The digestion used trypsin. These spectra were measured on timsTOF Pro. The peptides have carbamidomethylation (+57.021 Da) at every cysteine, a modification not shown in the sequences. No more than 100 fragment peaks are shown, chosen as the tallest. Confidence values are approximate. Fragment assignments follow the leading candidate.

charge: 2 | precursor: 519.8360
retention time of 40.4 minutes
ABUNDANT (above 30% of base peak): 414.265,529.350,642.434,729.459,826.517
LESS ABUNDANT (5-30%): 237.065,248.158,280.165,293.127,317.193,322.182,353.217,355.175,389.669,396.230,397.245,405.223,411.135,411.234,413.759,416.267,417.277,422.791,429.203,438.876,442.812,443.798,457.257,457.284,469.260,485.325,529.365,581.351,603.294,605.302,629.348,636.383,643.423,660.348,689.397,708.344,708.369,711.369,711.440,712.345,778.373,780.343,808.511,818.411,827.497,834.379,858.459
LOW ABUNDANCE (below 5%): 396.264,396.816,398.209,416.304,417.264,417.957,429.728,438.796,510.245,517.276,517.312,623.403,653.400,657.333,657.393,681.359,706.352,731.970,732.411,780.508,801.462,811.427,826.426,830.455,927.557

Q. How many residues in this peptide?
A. Peptide length = 10 residues.

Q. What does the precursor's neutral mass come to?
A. Take the m/z, subtract 1.00728, multiply what remains by 2, and you get 1037.657 Da.

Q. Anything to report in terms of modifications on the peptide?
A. Modifications to report: none.

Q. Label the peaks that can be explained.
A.
826.517,y8
529.350,y5
642.434,y6
729.459,y7
413.759,y8++
397.245,b4
416.267,y4
317.193,y3
711.440,y7-H2O
808.511,y8-H2O
623.403,b6

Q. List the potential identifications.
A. VLPSLIVAAR
ID confidence: near certain